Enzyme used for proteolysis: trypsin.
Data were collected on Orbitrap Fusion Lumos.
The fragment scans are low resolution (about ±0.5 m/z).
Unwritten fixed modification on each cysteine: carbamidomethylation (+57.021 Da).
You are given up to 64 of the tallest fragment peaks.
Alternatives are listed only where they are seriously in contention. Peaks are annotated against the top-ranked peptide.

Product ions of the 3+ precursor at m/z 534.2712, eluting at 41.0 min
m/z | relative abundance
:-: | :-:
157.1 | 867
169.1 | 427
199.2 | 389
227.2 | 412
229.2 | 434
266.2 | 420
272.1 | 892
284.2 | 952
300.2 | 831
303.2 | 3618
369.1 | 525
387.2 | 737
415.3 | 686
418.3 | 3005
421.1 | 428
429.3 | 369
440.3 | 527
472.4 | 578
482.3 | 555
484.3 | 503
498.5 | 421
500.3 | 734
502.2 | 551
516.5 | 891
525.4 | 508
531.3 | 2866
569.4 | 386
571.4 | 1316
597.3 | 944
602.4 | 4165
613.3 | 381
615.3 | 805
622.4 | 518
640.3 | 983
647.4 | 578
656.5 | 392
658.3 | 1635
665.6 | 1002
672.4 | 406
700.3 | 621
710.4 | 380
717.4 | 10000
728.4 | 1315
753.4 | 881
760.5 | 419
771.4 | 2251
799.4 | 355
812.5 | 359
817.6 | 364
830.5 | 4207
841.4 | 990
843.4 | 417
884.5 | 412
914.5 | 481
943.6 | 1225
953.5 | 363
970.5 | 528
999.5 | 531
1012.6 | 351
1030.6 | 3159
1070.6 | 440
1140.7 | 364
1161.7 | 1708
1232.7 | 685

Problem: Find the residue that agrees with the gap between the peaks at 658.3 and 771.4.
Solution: A gap of 113.1 fits leucine or isoleucine (L/I), residue mass 113.1.

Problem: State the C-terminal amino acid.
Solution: Arginine (R)

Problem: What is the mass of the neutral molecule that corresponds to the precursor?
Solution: 1599.792 Da. Working: subtract the proton mass 1.00728 from the m/z, then multiply by 3.

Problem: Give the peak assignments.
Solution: y2 +QR at 303.2 | y3 +D at 418.3 | y4 +I at 531.3 | y4^2 at 266.2 | y5 +A at 602.4 | y6 +D at 717.4 | y7 +L at 830.5 | y8 +L at 943.6 | y8^2 at 472.4 | y9 +S at 1030.6 | y10 +M at 1161.7 | y11 +A at 1232.7 | y12^2 +P at 665.6 | b2 +GV at 157.1 | b3 +D at 272.1 | b4 +P at 369.1 | b5 +A at 440.3 | b6 +M at 571.4 | b7 +S at 658.3 | b8 +L at 771.4 | b9 +L at 884.5 | b10 +D at 999.5 | b10^2 at 500.3 | b11 +A at 1070.6 | y6-NH3 at 700.3 | y7-H2O at 812.5 | y9-H2O at 1012.6 | b7-H2O at 640.3 | b8-H2O at 753.4

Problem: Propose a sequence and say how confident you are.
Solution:
- GVDPAMSLLDAIDQR [99%]